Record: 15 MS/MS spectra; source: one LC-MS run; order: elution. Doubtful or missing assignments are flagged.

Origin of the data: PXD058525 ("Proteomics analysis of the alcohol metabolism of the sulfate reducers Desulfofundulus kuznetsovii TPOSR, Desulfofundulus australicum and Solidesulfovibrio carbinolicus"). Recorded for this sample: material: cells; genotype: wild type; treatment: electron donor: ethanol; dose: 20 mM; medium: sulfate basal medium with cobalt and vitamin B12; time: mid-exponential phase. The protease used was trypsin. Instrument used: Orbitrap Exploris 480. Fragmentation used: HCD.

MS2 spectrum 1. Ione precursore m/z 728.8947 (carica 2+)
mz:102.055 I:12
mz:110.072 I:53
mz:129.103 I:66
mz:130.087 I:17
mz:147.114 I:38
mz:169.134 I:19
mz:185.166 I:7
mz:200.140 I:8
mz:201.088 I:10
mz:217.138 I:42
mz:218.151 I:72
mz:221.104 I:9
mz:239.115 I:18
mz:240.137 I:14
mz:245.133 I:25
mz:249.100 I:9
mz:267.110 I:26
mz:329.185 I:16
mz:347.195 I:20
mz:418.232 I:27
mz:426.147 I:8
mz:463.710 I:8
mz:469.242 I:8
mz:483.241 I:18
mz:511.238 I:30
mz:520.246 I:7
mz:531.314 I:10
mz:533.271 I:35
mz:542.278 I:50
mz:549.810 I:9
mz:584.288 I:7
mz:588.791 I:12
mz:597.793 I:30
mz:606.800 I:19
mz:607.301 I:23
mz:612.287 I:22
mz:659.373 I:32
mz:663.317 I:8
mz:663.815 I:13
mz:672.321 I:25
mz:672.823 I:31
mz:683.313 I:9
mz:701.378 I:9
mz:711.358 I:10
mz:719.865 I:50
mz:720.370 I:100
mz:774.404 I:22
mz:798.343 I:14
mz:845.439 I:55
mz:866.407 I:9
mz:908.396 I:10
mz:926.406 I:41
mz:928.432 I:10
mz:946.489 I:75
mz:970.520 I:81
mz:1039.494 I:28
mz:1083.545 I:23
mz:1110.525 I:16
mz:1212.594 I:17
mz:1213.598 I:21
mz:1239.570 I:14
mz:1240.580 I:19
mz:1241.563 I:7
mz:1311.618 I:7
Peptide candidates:
  QTEKPSGLAAPAMR | 0.60
  none of these | 0.40
Marked peaks: 102.055 [Imm-E]; 469.242 [b4-H2O]; 549.810 [y11(2+)]; 719.865 [p-H2O(2+)]; 720.370 [p-NH3(2+)]; 970.520 [y10]
Likely interfering peptide: IMEHTADGALAEAK [z=2] - 147.114 [y1]; 218.151 [y2]; 245.133 [b2]; 347.195 [y3]; 418.232 [y4]; 531.314 [y5]; 659.373 [y7]; 683.313 [b6]; 774.404 [y8]; 798.343 [b7]; 845.439 [y9]; 926.406 [b9]; 946.489 [y10]; 1039.494 [b10]; 1083.545 [y11]; 1110.525 [b11]; 1239.570 [b12]

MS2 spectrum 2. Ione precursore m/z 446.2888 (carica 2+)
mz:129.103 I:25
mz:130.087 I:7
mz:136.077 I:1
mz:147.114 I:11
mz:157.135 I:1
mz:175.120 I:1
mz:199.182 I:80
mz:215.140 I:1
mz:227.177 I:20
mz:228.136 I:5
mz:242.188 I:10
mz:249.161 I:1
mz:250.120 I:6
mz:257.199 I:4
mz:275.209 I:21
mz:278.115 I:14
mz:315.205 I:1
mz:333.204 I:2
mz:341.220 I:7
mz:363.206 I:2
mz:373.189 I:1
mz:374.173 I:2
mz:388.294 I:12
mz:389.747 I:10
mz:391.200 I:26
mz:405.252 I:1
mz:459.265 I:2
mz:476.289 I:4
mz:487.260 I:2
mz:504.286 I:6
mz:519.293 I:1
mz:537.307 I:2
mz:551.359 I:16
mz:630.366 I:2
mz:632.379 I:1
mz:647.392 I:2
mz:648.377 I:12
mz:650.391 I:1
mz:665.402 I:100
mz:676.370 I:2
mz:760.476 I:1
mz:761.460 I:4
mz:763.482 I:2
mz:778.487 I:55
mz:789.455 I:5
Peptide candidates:
  LLNYLKK | 0.99
Precursor mass error: +4.6 ppm
Order not fixed by the main ion series: none
Marked peaks: 129.103 [y1-H2O]; 130.087 [y1-NH3]; 136.077 [Imm-Y]; 147.114 [y1]; 199.182 [a2]; 227.177 [b2]; 228.136 [internal LN]; 242.188 [internal LK]; 250.120 [internal NY-CO]; 257.199 [y2-H2O]; 275.209 [y2]; 278.115 [internal NY]; 333.204 [y5(2+)]; 341.220 [b3]; 388.294 [y3]; 389.747 [y6(2+)]; 391.200 [internal LNY]; 405.252 [internal YLK]; 476.289 [a4]; 487.260 [b4-NH3]; 504.286 [b4]; 519.293 [internal NYLK]; 551.359 [y4]; 648.377 [y5-NH3]; 665.402 [y5]; 761.460 [y6-NH3]; 778.487 [y6]

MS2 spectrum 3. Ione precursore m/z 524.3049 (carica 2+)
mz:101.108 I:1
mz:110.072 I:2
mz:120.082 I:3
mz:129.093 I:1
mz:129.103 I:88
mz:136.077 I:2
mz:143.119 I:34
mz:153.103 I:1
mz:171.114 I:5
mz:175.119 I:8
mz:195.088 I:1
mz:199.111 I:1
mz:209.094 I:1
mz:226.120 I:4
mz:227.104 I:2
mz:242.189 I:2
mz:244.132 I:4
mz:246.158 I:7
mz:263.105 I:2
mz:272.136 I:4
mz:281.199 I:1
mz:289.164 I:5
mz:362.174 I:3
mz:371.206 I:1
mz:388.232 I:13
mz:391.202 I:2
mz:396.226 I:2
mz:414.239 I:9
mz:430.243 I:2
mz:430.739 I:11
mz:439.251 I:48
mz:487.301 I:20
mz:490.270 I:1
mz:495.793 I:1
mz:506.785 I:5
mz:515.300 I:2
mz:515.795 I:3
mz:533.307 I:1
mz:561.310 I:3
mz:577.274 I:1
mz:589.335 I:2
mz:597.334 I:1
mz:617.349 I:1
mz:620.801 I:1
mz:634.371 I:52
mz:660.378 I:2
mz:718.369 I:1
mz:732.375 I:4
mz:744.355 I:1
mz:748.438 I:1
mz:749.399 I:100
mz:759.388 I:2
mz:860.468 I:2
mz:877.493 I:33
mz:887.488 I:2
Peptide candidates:
  GIKDFVVNR | 0.99
Precursor mass error: +7.6 ppm
Order not fixed by the main ion series: none
Marked peaks: 101.108 [Imm-K]; 120.082 [Imm-F]; 143.119 [a2]; 153.103 [b2-H2O]; 171.114 [b2]; 175.119 [y1]; 199.111 [b4-NH3(2+)]; 242.189 [internal IK]; 244.132 [internal KD]; 263.105 [internal DF]; 272.136 [y2-NH3]; 281.199 [b3-H2O]; 289.164 [y2]; 362.174 [internal DFV]; 371.206 [y3-NH3]; 388.232 [y3]; 391.202 [internal KDF]; 396.226 [b4-H2O]; 414.239 [b4]; 430.243 [y7-H2O(2+)]; 430.739 [y7-NH3(2+)]; 439.251 [y7(2+)]; 487.301 [y4]; 490.270 [internal KDFV]; 495.793 [y8(2+)]; 515.300 [p-H2O(2+)]; 515.795 [p-NH3(2+)]; 561.310 [b5]; 617.349 [y5-NH3]; 634.371 [y5]; 660.378 [b6]; 732.375 [y6-NH3]; 749.399 [y6]; 860.468 [y7-NH3]; 877.493 [y7]

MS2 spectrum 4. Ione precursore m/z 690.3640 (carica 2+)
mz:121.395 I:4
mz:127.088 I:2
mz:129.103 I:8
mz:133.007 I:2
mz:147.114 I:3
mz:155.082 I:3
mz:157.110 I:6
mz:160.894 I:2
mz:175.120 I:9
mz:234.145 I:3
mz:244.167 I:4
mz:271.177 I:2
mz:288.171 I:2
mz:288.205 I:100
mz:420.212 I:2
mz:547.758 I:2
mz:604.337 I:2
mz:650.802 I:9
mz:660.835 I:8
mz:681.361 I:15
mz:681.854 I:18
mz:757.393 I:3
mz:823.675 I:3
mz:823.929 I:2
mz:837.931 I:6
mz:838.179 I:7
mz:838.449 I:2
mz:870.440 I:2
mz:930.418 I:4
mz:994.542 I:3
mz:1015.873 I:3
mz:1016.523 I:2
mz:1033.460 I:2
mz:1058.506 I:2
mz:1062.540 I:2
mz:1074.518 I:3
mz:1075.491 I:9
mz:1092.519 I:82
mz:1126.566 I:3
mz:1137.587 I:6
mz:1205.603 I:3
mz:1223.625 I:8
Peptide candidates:
  RPAMYIGSTDIR | 0.90
Precursor mass error: +7.8 ppm
Order not fixed by the main ion series: A3-D10
Marked peaks: 157.110 [y1-H2O]; 175.120 [y1]; 271.177 [y2-NH3]; 288.205 [y2]; 681.361 [p-H2O(2+)]; 681.854 [p-NH3(2+)]; 1074.518 [b10-H2O]; 1075.491 [b10-NH3]; 1092.519 [b10]; 1126.566 [y10]; 1205.603 [b11]; 1223.625 [y11]

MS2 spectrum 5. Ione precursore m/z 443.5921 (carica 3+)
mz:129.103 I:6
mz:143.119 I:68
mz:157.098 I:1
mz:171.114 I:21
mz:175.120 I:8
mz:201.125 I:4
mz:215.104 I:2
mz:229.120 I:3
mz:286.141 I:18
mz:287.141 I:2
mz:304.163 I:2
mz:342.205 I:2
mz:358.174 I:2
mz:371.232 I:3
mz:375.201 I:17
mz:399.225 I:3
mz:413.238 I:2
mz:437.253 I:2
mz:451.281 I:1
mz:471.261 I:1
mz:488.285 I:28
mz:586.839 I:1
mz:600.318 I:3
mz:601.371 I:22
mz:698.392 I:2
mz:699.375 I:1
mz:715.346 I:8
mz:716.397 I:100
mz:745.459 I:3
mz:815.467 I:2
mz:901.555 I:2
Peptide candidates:
  GVGDVGVTVLKER | 0.90
Precursor mass error: +6.4 ppm
Order not fixed by the main ion series: G1-V2, G3-V5, G6-V7, T8-K11
Marked peaks: 129.103 [a2]; 157.098 [b2]; 175.120 [y1]; 287.141 [y2-NH3]; 304.163 [y2]; 451.281 [y8(2+)]; 586.839 [y11(2+)]; 745.459 [y6]; 901.555 [y8]
Likely interfering peptide: AVDLLAER [z=2] - 171.114 [b2]; 286.141 [b3]; 375.201 [y3]; 399.225 [b4]; 488.285 [y4]; 601.371 [y5]; 716.397 [y6]; 815.467 [y7]

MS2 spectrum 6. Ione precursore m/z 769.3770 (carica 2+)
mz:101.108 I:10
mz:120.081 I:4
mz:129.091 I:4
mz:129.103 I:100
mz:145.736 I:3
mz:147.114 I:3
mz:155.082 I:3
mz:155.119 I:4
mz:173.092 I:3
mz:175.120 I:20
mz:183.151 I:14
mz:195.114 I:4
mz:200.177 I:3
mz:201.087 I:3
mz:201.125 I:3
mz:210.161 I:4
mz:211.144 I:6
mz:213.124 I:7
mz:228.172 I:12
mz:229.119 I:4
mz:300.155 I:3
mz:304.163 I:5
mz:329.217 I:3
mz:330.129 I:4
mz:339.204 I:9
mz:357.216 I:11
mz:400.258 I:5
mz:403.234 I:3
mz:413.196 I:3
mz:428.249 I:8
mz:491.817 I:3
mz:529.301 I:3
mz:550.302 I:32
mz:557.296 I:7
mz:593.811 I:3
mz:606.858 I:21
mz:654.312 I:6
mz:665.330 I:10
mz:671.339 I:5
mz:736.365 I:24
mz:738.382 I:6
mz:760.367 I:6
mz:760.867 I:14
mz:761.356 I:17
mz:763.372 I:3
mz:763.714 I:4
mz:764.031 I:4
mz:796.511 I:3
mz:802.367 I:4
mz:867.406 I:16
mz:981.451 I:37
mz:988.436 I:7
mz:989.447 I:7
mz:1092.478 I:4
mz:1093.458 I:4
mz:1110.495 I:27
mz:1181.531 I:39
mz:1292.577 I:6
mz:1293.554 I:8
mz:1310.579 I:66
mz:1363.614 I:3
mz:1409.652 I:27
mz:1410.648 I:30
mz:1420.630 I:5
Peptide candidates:
  KVEAENMADFVER | 0.99
Precursor mass error: +9.9 ppm
Order not fixed by the main ion series: none
Marked peaks: 101.108 [a1]; 120.081 [Imm-F]; 173.092 [internal EA-CO]; 175.120 [y1]; 200.177 [a2]; 201.087 [internal EA]; 201.125 [internal VE-CO]; 210.161 [b2-H2O]; 211.144 [b2-NH3]; 228.172 [b2]; 229.119 [internal VE]; 300.155 [internal VEA]; 304.163 [y2]; 329.217 [a3]; 330.129 [internal EAE]; 339.204 [b3-H2O]; 357.216 [b3]; 400.258 [a4]; 403.234 [y3]; 428.249 [b4]; 529.301 [a5]; 550.302 [y4]; 557.296 [b5]; 654.312 [b6-NH3]; 665.330 [y5]; 671.339 [b6]; 736.365 [y6]; 760.367 [p-H2O(2+)]; 760.867 [p-NH3(2+)]; 867.406 [y7]; 981.451 [y8]; 988.436 [b9]; 989.447 [b9 iso1]; 1092.478 [y9-H2O]; 1093.458 [y9-NH3]; 1110.495 [y9]; 1181.531 [y10]; 1292.577 [y11-H2O]; 1293.554 [y11-NH3]; 1310.579 [y11]; 1363.614 [b12]; 1409.652 [y12]; 1410.648 [y12 iso1]

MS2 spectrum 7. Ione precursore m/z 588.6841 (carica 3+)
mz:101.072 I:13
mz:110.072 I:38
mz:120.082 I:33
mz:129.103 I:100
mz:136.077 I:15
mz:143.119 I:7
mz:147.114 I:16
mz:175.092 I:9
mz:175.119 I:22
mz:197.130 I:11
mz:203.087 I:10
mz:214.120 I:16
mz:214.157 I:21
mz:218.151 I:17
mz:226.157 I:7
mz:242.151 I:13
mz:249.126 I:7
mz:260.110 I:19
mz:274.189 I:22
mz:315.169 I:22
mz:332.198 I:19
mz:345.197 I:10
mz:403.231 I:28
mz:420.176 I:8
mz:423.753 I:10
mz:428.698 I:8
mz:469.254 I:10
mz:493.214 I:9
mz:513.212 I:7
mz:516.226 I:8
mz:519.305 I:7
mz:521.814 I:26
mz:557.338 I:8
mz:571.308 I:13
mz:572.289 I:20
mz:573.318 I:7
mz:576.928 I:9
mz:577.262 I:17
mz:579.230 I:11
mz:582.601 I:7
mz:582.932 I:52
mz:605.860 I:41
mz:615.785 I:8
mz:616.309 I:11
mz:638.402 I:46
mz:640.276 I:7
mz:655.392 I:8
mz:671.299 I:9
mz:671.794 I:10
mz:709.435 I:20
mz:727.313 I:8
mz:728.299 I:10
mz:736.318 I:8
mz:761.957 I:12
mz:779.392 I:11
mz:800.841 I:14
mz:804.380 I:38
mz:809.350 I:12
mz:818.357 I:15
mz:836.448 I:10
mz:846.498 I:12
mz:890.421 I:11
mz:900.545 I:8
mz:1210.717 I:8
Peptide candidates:
  QIVNVPAPVHAPPVAVR | 0.99
Precursor mass error: +5.6 ppm
Order not fixed by the main ion series: Q1-I2, V3-N4, P8-V9, P12-A15
Marked peaks: 101.072 [a1]; 110.072 [Imm-H]; 175.119 [y1]; 214.157 [a2]; 242.151 [b2]; 274.189 [y2]; 423.753 [y8(2+)]; 519.305 [b10-H2O(2+)]; 521.814 [y10(2+)]; 557.338 [y11(2+)]; 573.318 [internal PAPVHA]; 605.860 [y12(2+)]; 638.402 [y6]; 655.392 [y13(2+)]; 709.435 [y7]; 761.957 [y15(2+)]; 846.498 [y8]; 1210.717 [y12]

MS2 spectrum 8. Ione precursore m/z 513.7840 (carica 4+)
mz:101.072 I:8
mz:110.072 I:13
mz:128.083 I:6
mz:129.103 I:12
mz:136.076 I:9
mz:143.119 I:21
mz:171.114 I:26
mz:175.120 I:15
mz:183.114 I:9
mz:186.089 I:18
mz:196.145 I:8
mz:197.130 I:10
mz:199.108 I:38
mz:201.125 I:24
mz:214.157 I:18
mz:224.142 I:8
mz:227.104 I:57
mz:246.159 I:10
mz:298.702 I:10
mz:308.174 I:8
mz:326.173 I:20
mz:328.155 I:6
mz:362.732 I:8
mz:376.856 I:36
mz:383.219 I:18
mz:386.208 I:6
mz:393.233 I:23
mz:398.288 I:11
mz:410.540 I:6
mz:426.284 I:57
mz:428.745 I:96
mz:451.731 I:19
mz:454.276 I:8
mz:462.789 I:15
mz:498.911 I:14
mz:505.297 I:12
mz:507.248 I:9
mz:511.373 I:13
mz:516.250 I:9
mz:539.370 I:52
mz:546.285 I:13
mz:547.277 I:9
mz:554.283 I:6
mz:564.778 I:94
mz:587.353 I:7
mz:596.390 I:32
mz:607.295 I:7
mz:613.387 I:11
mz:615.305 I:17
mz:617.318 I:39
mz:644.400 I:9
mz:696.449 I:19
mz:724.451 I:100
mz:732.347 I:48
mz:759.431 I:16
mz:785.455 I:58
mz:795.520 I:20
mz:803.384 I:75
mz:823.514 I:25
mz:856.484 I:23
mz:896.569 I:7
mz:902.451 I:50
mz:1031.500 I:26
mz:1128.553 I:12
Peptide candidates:
  RLGVIGQVTPEVADAYHAR | 0.99
Precursor mass error: +7.6 ppm
Order not fixed by the main ion series: R1-V4
Marked peaks: 101.072 [Imm-Q]; 110.072 [Imm-H]; 136.076 [Imm-Y]; 143.119 [internal LG-CO]; 171.114 [internal LG]; 175.120 [y1]; 183.114 [internal VT-H2O]; 186.089 [internal GQ]; 199.108 [internal TP]; 201.125 [internal VT]; 227.104 [internal PE]; 246.159 [y2]; 298.702 [b6(2+)]; 326.173 [internal PEV]; 328.155 [internal TPE]; 362.732 [b7(2+)]; 376.856 [y10(3+)]; 383.219 [y3]; 386.208 [internal GQVT]; 398.288 [a4]; 410.540 [y11(3+)]; 426.284 [b4]; 451.731 [y8(2+)]; 454.276 [b9-NH3(2+)]; 462.789 [b9(2+)]; 507.248 [y9-H2O(2+)]; 511.373 [a5]; 516.250 [y9(2+)]; 539.370 [b5]; 546.285 [y4]; 564.778 [y10(2+)]; 596.390 [b6]; 615.305 [y11(2+)]; 617.318 [y5]; 724.451 [b7]; 732.347 [y6]; 795.520 [a8]; 803.384 [y7]; 823.514 [b8]; 902.451 [y8]; 1031.500 [y9]; 1128.553 [y10]

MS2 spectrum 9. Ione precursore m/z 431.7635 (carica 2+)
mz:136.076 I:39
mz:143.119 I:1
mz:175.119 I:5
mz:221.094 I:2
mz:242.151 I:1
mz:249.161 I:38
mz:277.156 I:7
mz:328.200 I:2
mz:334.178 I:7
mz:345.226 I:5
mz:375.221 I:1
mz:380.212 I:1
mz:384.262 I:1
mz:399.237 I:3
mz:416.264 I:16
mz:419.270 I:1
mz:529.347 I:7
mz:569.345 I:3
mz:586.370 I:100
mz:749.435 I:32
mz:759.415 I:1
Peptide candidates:
  LYGLAGLR | 0.99
Precursor mass error: +6.0 ppm
Order not fixed by the main ion series: G6-L7
Marked peaks: 136.076 [Imm-Y]; 175.119 [y1]; 221.094 [internal YG]; 242.151 [internal GLA]; 249.161 [a2]; 277.156 [b2]; 328.200 [y3-NH3]; 334.178 [b3]; 345.226 [y3]; 375.221 [y7(2+)]; 399.237 [y4-NH3]; 416.264 [y4]; 529.347 [y5]; 569.345 [y6-NH3]; 586.370 [y6]; 749.435 [y7]

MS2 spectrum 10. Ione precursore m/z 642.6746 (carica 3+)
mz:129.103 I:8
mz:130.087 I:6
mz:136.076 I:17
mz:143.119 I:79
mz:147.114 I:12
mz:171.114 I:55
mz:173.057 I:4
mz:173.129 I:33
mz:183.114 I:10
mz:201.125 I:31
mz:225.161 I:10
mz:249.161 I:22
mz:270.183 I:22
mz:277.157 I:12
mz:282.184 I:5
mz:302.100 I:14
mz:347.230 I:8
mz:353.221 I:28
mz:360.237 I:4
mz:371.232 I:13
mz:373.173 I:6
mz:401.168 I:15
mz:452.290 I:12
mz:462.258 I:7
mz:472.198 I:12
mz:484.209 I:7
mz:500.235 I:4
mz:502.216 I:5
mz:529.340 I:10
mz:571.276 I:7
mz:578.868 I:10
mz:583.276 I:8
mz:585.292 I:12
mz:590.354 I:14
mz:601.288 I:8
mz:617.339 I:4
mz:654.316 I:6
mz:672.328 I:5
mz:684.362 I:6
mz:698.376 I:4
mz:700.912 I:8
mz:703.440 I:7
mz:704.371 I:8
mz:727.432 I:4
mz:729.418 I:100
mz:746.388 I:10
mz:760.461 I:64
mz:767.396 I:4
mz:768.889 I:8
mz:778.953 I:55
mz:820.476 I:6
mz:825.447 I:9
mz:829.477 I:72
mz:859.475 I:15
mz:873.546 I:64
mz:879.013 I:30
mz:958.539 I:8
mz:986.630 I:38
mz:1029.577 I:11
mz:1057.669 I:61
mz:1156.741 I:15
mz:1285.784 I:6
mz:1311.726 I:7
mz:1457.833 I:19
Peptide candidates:
  LYLESAGYAVIEAADGKR | 0.90
Precursor mass error: +6.5 ppm
Order not fixed by the main ion series: L1-Y2, S5-Y8, A13-D15, G16-R18
Marked peaks: 136.076 [Imm-Y]; 249.161 [a2]; 277.157 [b2]; 360.237 [y3]; 617.339 [y6]; 704.371 [y14(2+)]; 746.388 [y7]; 768.889 [y15(2+)]; 825.447 [y16(2+)]; 859.475 [y8]; 958.539 [y9]; 1029.577 [y10]
Likely interfering peptide: GIVTVGDEVAIIGIKDTVK [z=3] - 147.114 [y1]; 171.114 [b2]; 270.183 [b3]; 347.230 [y3]; 371.232 [b4]; 462.258 [y4]; 590.354 [y5]; 703.440 [y6]; 760.461 [y7]; 873.546 [y8]; 986.630 [y9]; 1057.669 [y10]; 1156.741 [y11]; 1285.784 [y12]; 1457.833 [y14]

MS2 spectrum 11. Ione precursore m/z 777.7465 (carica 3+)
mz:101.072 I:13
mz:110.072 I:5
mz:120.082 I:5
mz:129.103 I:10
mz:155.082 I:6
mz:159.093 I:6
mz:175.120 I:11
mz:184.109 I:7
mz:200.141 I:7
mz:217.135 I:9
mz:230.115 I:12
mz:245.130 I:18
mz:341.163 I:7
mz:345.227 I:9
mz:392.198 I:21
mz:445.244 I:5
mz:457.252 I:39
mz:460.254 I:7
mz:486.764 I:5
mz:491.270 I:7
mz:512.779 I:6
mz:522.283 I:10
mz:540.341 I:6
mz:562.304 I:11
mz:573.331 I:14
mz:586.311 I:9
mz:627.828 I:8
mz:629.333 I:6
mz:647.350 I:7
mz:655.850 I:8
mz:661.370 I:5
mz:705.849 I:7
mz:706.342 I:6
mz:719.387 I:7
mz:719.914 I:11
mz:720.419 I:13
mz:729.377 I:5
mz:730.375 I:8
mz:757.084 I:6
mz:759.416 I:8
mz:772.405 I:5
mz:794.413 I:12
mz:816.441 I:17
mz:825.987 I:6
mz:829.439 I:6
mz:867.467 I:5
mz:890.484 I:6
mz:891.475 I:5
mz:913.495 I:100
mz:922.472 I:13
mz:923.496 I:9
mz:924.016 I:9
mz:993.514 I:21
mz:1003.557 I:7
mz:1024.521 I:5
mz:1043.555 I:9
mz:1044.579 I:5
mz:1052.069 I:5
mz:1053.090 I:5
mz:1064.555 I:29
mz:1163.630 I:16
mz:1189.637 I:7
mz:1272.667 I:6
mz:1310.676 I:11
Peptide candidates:
  AGTPLDVHVIDATQPGWLDAVR | 0.99
Precursor mass error: +6.8 ppm
Order not fixed by the main ion series: A1-T3, P4-V9, D11-A12, T13-Q14, A20-V21
Marked peaks: 101.072 [a2]; 110.072 [Imm-H]; 155.082 [internal PG]; 159.093 [Imm-W]; 175.120 [y1]; 230.115 [b3]; 341.163 [internal PGW]; 345.227 [y3]; 457.252 [y8(2+)]; 460.254 [y4]; 562.304 [internal PLDVH]; 573.331 [y5]; 586.311 [b12-H2O(2+)]; 661.370 [internal PLDVHV]; 759.416 [y6]; 816.441 [y7]; 890.484 [b9]; 913.495 [y8]; 1003.557 [b10]; 1024.521 [y9-NH3]; 1189.637 [b12]; 1272.667 [b13-H2O]

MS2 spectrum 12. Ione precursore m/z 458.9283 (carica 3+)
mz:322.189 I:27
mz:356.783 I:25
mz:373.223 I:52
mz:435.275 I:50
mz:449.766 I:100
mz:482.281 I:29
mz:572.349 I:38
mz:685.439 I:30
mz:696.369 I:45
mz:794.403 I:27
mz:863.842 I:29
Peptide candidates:
  RPDLVDMIIFR | 0.90
Precursor mass error: +10.3 ppm
Order not fixed by the main ion series: R1-L4, V5-D6, M7-I8, F10-R11
Marked peaks: 322.189 [y2]; 435.275 [y3]; 482.281 [b4]; 696.369 [b6]

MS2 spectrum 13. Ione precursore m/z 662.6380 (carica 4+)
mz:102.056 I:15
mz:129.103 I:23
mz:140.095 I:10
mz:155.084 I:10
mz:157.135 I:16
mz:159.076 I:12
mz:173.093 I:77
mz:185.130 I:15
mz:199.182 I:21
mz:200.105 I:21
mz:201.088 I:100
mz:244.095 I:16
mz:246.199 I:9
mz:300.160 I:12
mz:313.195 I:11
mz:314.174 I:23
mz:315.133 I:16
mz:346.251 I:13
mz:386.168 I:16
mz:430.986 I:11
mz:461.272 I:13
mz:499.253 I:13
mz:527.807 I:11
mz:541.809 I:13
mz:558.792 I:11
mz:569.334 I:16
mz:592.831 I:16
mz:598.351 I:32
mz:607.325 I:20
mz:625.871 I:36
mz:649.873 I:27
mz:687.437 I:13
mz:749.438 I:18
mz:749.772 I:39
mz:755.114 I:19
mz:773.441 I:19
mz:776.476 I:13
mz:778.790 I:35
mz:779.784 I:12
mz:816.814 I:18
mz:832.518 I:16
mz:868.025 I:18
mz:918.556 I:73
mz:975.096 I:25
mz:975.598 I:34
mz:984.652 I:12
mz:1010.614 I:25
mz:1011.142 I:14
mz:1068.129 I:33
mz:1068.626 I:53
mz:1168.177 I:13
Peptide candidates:
  AELAQDAITALAKTHEALILLDAKK | 0.99
Precursor mass error: +10.3 ppm
Order not fixed by the main ion series: A1-E2, L11-T14, H15-E16, A17-I19, A23-K25
Marked peaks: 102.056 [Imm-E]; 129.103 [y1-H2O]; 157.135 [internal LA-CO]; 173.093 [a2]; 185.130 [internal LA]; 200.105 [internal AQ]; 201.088 [b2]; 244.095 [internal QD]; 314.174 [b3]; 315.133 [internal AQD]; 346.251 [y3]; 386.168 [internal AQDA]; 461.272 [y4]; 625.871 [y11(2+)]; 687.437 [y6]; 755.114 [y21(3+)]; 778.790 [y22(3+)]; 832.518 [y15(2+)]; 868.025 [y16(2+)]; 918.556 [y17(2+)]; 975.096 [y18(2+)]; 975.598 [y18(2+) iso1]; 984.652 [y9]; 1010.614 [y19(2+)]; 1068.129 [y20(2+)]; 1068.626 [y20(2+) iso1]

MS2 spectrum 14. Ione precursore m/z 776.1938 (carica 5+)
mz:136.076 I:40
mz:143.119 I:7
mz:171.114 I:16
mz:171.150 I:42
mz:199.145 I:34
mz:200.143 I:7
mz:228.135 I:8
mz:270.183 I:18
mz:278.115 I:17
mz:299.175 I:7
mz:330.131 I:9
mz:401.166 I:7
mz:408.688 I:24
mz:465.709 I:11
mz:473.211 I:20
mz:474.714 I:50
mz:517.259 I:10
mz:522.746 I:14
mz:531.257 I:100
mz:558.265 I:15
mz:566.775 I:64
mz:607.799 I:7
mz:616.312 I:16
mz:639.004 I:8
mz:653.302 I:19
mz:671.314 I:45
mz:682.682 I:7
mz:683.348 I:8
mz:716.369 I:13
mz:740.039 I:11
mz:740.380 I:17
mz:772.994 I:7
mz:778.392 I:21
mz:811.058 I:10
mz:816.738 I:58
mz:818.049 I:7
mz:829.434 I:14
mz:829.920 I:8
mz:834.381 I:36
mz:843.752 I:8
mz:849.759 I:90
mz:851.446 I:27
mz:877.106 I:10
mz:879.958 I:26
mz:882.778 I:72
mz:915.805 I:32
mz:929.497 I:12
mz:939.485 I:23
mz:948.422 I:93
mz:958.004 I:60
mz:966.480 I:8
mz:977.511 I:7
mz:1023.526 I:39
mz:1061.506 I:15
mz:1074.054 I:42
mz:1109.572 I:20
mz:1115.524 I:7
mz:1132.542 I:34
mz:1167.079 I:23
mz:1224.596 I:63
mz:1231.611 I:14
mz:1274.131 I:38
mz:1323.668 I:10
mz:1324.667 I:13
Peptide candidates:
  RGDGSPTYNLAVVVDDATMGVTHIIRGDDHLNNTPR | 0.99
Precursor mass error: +9.1 ppm
Order not fixed by the main ion series: R1-S5, P6-T7, H23-D28, H30-R36
Marked peaks: 136.076 [Imm-Y]; 143.119 [internal AV-CO]; 171.114 [internal AV]; 171.150 [internal VV-CO]; 199.145 [internal VV]; 228.135 [internal NL]; 270.183 [internal AVV]; 278.115 [internal YN]; 299.175 [internal NLA]; 330.131 [internal VDD]; 401.166 [internal VDDA]; 408.688 [b8-H2O(2+)]; 465.709 [b9-H2O(2+)]; 473.211 [b5]; 474.714 [b9(2+)]; 522.746 [b10-NH3(2+)]; 531.257 [b10(2+)]; 558.265 [b11-NH3(2+)]; 566.775 [b11(2+)]; 607.799 [b12-NH3(2+)]; 616.312 [b12(2+)]; 639.004 [y17(3+)]; 653.302 [b7-H2O]; 671.314 [b7]; 682.682 [y18(3+)]; 716.369 [y19(3+)]; 740.039 [y20(3+)]; 740.380 [y20(3+) iso1]; 778.392 [y21(3+)]; 816.738 [y22(3+)]; 829.434 [y14(2+)]; 834.381 [b8]; 849.759 [y23(3+)]; 851.446 [y7]; 879.958 [y15(2+)]; 882.778 [y24(3+)]; 915.805 [y25(3+)]; 929.497 [y16(2+)]; 939.485 [y26(3+)]; 948.422 [b9]; 958.004 [y17(2+)]; 966.480 [y8]; 1023.526 [y18(2+)]; 1061.506 [b10]; 1074.054 [y19(2+)]; 1109.572 [y20(2+)]; 1115.524 [b11-NH3]; 1132.542 [b11]; 1167.079 [y21(2+)]; 1224.596 [y22(2+)]; 1231.611 [b12]; 1274.131 [y23(2+)]; 1323.668 [y24(2+)]

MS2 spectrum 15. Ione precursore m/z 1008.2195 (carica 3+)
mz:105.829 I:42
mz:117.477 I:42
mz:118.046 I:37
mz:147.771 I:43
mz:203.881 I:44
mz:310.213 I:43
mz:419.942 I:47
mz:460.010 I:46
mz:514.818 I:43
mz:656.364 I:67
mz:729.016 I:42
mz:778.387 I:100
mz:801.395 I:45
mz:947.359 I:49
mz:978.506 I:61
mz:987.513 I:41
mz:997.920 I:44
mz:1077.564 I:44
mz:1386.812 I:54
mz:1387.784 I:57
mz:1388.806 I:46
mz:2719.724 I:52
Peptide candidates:
  EGIDKIPSPEAILASDPVLVSLPEVFMR | 0.60
  none of these | 0.40
Marked peaks: 310.213 [internal PVL]; 656.364 [b6]; 778.387 [y6]; 978.506 [y8]; 1077.564 [y9]